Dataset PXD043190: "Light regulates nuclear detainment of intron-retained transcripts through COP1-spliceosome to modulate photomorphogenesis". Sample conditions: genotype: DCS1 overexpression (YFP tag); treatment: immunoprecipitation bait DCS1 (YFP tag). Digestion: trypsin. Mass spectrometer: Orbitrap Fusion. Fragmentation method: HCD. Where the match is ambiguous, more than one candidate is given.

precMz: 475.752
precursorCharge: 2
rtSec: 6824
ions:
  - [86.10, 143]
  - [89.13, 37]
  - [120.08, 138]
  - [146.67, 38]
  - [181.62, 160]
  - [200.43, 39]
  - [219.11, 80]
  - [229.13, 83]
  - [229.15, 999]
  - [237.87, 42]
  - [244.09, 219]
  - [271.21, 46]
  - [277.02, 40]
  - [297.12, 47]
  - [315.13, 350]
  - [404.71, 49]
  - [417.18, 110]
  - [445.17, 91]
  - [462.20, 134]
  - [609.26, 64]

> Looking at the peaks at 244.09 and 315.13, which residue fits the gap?
The gap comes to 71.04. The residue that fits is alanine (A), residue mass 71.04.

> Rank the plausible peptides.
NEAFFIPL
Certainty: very high, 99%

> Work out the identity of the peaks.
ion	m/z
y(2)	229.15
b(3)	315.13
b(2)	244.09
immonium L/I	86.10
immonium F	120.08
b(4)	462.20
b(4)-17	445.17
int AF	219.11
b(5)	609.26
b(3)-18	297.12

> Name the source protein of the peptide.
Protein LUTEIN DEFICIENT 5, chloroplastic (CYP97A3, Q93VK5), residues 125 to 132.

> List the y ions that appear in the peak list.
y2.